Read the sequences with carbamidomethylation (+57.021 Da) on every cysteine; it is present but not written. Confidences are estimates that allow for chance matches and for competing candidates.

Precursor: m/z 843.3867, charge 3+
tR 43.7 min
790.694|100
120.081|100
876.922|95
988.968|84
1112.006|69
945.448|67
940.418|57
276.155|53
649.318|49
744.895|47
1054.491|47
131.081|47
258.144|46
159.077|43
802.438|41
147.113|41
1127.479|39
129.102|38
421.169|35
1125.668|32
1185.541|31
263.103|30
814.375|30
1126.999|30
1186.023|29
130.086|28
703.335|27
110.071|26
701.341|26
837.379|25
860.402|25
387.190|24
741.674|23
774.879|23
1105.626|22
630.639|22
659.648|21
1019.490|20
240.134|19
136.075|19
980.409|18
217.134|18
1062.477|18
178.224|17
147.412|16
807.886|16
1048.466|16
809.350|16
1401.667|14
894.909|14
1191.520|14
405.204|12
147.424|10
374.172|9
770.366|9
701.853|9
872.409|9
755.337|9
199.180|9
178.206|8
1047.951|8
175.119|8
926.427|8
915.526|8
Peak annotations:
m/z 110.071: H immonium
m/z 120.081: F immonium
m/z 129.102: y1-H2O+
m/z 130.086: y1-NH3+
m/z 131.081: a2+
m/z 147.113: y1+
m/z 159.077: b2+
m/z 258.144: y2-H2O+
m/z 263.103: internal FD
m/z 276.155: y2+
m/z 374.172: internal PFE
m/z 387.190: y3-H2O+
m/z 405.204: y3+
m/z 421.169: b4+
m/z 649.318: y5+
m/z 701.341: y11++
m/z 701.853: y11++ isotope
m/z 741.674: y18+++
m/z 755.337: b13++
m/z 774.879: y12++
m/z 790.694: y19+++
m/z 809.350: y6+
m/z 814.375: y20+++
m/z 837.379: precursor-H2O+++
m/z 860.402: b15++
m/z 876.922: y14++
m/z 940.418: b16++
m/z 945.448: y15++
m/z 1019.490: y8+
m/z 1054.491: y17++
m/z 1062.477: b18++
m/z 1112.006: y18++
m/z 1126.999: b19++
m/z 1185.541: y19++
m/z 1186.023: y19++ isotope
m/z 1191.520: b20++
m/z 1401.667: y11+
Sequence: SAFDMSHGFFPREPICPFEEK
Estimated confidence: 0.99
Modified residues: only the fixed ones
Molecular formula: C115H162N28O33S2
Precursor error: +3.2 ppm
Intensity explained: 70%
Order not fixed by the main ion series: M5-S6, G8-F9, P11-E13, P14-I15, P17-F18

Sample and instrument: Conditions of this sample: run type: standard; material: synthetic tryptic peptide pool. The peptide ions were fragmented by HCD; the mass spectrometer was Orbitrap Fusion ETD. The peptides are synthetic standards.